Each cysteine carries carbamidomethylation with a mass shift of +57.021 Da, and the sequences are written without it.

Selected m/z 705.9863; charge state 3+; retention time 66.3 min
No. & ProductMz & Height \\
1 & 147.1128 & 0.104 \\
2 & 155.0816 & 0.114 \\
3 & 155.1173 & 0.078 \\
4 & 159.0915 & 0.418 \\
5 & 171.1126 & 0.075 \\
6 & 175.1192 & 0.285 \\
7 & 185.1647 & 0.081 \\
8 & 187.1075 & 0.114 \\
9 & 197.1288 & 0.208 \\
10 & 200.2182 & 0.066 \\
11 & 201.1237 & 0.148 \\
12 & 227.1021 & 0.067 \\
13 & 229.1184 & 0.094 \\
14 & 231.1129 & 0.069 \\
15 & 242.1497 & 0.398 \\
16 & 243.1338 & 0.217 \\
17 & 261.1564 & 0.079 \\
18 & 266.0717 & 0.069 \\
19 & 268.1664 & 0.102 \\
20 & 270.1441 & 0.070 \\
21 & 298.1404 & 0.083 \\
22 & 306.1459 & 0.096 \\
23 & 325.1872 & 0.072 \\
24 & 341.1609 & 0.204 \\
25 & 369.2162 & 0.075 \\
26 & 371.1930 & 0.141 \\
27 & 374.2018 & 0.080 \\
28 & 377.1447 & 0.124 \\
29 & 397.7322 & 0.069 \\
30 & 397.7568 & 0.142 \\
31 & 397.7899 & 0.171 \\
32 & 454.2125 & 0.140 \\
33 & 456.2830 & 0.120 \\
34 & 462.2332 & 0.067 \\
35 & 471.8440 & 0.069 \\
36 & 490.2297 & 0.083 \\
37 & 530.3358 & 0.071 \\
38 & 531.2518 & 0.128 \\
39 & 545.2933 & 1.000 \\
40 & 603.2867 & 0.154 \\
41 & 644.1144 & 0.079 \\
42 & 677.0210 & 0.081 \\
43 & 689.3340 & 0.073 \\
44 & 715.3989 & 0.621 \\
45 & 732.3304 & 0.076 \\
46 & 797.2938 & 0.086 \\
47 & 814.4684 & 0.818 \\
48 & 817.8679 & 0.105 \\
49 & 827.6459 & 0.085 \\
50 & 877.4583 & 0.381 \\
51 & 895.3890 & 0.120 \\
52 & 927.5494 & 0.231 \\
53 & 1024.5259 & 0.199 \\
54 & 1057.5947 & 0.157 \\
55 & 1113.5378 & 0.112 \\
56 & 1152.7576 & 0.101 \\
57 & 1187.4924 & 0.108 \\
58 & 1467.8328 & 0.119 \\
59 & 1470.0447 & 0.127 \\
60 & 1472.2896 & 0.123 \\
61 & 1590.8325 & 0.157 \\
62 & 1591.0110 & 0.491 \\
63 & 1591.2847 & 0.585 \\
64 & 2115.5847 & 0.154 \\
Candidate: FDNLPGWVEYYENNNNK
How sure: good
Modified residues: none
Formula: C96H130N24O31
Calculated monoisotopic mass: 2114.9334 Da
Precursor mass error: +1.7 ppm
Share of listed intensity explained: 12%
Cleavages seen: 8 of 16
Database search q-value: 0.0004
Protein's organism: Schistosoma mansoni
Measured neutral mass: 2114.937 Da
Fragment matches:
ion	m/z
y1	147.1128
W immonium	159.0915
y2	261.1564
b3	377.1447
a4	462.2332
b4	490.2297
y5	603.2867
y6	732.3304
y7	895.3890
y9	1187.4924
Apparently also in the isolation window: GALLEIVGLPEATK [z=2] - b3 242.1497, y5 545.2933, y7 715.3989, y8 814.4684, y9 927.5494

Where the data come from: Sample origin: Schistosoma mansoni. Experimental condition: material: esophageal fragment; time: adult, 45 days after mouse infection. Digest: trypsin.